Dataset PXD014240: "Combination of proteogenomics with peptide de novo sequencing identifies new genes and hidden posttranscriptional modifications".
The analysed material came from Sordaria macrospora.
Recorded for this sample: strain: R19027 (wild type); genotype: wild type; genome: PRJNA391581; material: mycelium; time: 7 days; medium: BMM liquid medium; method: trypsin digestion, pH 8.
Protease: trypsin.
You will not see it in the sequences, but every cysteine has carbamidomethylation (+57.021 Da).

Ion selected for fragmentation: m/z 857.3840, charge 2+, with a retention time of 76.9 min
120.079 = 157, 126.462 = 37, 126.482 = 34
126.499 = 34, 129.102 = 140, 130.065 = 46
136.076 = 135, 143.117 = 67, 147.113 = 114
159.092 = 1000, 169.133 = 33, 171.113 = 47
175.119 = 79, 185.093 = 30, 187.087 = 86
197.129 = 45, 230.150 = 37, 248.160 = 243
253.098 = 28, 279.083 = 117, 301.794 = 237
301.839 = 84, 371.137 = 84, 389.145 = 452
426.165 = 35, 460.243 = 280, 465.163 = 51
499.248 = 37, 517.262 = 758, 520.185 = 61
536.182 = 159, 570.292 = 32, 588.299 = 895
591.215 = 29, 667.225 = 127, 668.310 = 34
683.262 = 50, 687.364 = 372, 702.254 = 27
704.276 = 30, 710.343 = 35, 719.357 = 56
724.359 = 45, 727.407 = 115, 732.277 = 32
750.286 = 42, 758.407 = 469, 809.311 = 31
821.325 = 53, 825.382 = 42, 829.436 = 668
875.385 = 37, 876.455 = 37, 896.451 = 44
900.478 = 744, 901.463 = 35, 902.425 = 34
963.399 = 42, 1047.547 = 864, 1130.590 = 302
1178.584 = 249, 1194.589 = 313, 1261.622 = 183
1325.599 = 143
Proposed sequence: SDWM(ox)MFAAAVAGPDTK
How sure: fair
Also possible: SDWMM(ox)FAAAVAGPDTK [speculative]
The site of the modification is ambiguous.
Protein: Glutaminase GtaA (SMACR_06286, A0A8S8ZZ04)
Residues: 617-632
Peaks accounted for, assuming the first: 120.079 imm. F, 129.102 y1-H2O, 143.117 int(AV-CO), 147.113 y1, 159.092 imm. W, 171.113 int(AV), 230.150 y2-H2O, 248.160 y2, 279.083 int(M(ox)M), 371.137 b3-H2O, 389.145 b3, 460.243 y4, 465.163 int(WM(ox)M), 499.248 y5-H2O, 517.262 y5, 536.182 b4, 570.292 y6-H2O, 588.299 y6, 667.225 b5, 687.364 y7, 750.286 b6-CH4SO, 758.407 y8, 821.325 b7-CH4SO, 825.382 prec-CH4SO++, 829.436 y9, 900.478 y10, 963.399 b9-CH4SO, 1047.547 y11, 1178.584 y12, 1261.622 y13-CH4SO